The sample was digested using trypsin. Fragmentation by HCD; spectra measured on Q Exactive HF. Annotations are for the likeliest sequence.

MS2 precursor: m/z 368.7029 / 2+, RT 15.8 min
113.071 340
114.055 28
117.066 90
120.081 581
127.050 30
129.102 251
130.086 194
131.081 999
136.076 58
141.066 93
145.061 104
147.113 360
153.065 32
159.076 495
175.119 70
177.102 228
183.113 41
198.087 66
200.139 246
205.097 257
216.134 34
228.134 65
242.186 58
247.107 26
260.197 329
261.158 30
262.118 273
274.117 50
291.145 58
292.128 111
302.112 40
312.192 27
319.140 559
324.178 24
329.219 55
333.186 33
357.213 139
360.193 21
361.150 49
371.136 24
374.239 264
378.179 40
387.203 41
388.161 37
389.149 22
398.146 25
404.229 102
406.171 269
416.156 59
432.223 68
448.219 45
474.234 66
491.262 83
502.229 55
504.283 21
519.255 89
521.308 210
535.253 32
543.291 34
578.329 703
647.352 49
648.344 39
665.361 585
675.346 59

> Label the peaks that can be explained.
  131.081 a2
  578.329 y5
  665.361 y6
  120.081 Imm-F
  319.140 internal-GFN
  159.076 b2
  147.113 y1
  260.197 y2
  262.118 internal-FN
  406.171 internal-SGFN
  374.239 y3
  205.097 internal-GF
  129.102 y1-H2O
  200.139 internal-NI-CO
  177.102 internal-GF-CO
  521.308 y4
  130.086 y1-NH3
  357.213 y3-NH3
  292.128 internal-SGF
  145.061 internal-SG
  141.066 b2-H2O
  117.066 internal-SG-CO
  432.223 internal-GFNI
  198.087 b3-H2O
  228.134 internal-NI
  242.186 y2-H2O
  274.117 internal-SGF-H2O
  647.352 y6-H2O
  333.186 y6²⁺
  261.158 y4²⁺
  127.050 internal-SG-H2O
  324.178 y6-H2O²⁺
  504.283 y4-NH3
  360.193 p-NH3²⁺

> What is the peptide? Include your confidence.
  ASGFNIK [confident, 99%]

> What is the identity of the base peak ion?
The peak at m/z 131.081 is the ion a2, which here means the first 2 residues (AS), charge 1+, minus CO.

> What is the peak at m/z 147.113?
m/z 147.113: y1, the last residue (K), charge 1+.